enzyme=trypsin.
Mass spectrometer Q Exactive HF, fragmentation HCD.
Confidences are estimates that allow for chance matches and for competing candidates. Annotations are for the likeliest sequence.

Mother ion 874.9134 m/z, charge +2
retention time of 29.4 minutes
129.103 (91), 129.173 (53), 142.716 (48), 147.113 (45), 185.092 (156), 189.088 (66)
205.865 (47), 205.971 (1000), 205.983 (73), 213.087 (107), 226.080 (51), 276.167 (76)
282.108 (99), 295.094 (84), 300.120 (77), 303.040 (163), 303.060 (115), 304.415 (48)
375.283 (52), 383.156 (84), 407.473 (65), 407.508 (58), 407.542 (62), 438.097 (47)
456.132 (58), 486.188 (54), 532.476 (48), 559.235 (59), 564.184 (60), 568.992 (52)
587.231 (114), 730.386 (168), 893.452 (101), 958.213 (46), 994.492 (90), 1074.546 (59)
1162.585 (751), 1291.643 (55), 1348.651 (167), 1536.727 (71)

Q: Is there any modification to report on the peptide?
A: The answer is no.

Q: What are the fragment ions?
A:
- 730.386: y6
- 893.452: y7 +Y
- 994.492: y8 +T
- 1162.585: y10 +PA
- 1348.651: y12 +GE
- 1536.727: y14 +ST
- 213.087: b2 +DP
- 300.120: b3 +S
- 587.231: b6 +TGE
- 282.108: b3-H2O
- 383.156: b4-H2O
- 185.092: a2
- 559.235: a6
- 189.088: int. ST

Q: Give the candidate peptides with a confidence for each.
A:
1. DPSTGEPATYGELQQR (firm)

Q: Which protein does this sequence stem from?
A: Plectin (PLEC, Q15149), residues 3320 to 3335.